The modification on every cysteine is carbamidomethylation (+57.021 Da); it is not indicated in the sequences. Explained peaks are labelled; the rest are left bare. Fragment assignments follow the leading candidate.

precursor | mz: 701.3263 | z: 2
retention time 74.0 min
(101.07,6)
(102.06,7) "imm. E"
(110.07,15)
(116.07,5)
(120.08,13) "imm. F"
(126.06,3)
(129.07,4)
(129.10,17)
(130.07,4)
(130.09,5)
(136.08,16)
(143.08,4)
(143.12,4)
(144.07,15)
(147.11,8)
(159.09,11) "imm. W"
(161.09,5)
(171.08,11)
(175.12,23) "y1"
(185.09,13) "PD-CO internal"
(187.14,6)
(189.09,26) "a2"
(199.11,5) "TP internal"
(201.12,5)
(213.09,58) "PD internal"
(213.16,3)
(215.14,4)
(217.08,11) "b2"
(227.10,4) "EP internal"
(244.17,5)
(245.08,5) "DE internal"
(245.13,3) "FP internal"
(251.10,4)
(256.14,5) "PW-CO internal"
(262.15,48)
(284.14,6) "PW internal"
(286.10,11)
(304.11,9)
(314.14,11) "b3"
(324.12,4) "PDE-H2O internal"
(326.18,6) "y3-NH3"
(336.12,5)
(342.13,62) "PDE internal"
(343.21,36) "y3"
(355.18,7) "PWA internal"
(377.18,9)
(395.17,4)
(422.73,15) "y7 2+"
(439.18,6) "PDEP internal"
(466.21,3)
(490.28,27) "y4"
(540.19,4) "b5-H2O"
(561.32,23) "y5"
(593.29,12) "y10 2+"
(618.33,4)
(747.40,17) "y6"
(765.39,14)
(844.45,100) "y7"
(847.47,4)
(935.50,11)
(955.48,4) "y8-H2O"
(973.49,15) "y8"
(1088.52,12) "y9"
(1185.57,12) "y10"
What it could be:
1. DTPDEPWAFPAR 99%
Elemental formula: C64H88N16O20 | Calculated mass: 1400.6361 Da | Matched intensity: 67% | Cleavages seen: 9 of 11 | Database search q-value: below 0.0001 | From protein: Staphylococcal nuclease domain-containing protein 1 (SND1, Q7KZF4) | Taxon: Homo sapiens | Measured neutral mass: 1400.638 Da | Stretches of unproven order: D1-T2, P10-A11

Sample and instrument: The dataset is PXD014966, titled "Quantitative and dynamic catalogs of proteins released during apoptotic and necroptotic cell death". The sample was prepared from Homo sapiens. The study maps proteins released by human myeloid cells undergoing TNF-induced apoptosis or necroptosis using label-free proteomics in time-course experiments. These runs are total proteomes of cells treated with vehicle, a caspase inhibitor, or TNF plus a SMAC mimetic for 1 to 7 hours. Conditions of this sample: time: 7 h; method: label-free. Digestion was done with trypsin. Ions fragmented via HCD.